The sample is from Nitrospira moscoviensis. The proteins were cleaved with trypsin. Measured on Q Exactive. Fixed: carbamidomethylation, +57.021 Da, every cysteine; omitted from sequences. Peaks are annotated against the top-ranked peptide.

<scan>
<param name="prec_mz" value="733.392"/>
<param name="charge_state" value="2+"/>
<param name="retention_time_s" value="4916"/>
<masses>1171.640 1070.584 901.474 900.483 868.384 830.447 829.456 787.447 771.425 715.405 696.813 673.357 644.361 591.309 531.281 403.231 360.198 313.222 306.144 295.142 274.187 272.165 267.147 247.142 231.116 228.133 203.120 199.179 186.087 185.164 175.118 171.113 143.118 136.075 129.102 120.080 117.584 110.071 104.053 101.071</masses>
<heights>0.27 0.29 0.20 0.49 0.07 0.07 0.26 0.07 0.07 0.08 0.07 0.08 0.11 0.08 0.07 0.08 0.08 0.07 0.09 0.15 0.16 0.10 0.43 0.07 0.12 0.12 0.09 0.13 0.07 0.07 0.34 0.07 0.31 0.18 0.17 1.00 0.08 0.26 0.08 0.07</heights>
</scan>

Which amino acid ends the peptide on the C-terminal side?
It is arginine (R).

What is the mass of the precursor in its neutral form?
From (m/z − 1.00728) × 2 we get 1464.769 Da.

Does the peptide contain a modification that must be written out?
No, none to report.

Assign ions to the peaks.
175.12 [y1 +R]; 274.19 [y2 +V]; 403.23 [y3 +E]; 531.28 [y4 +Q]; 644.36 [y5 +L]; 715.41 [y6 +A]; 829.46 [y7 +N]; 900.48 [y8 +A]; 1070.58 [y10 +GI]; 1171.64 [y11 +T]; 295.14 [b2 +FF]; 267.15 [a2]; 143.12 [int. GI-CO]; 171.11 [int. GI]; 186.09 [int. AN]; 306.14 [int. FTG]; 101.07 [immonium Q]; 120.08 [immonium F]

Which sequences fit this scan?
1. FFTGIANALQEVR [0.99]

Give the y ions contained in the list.
y1, y2, y3, y4, y5, y6, y7, y8, y10 and y11.

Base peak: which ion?
For m/z 120.080, the assignment is immonium F: the immonium ion of phenylalanine.

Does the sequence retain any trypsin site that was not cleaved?
No.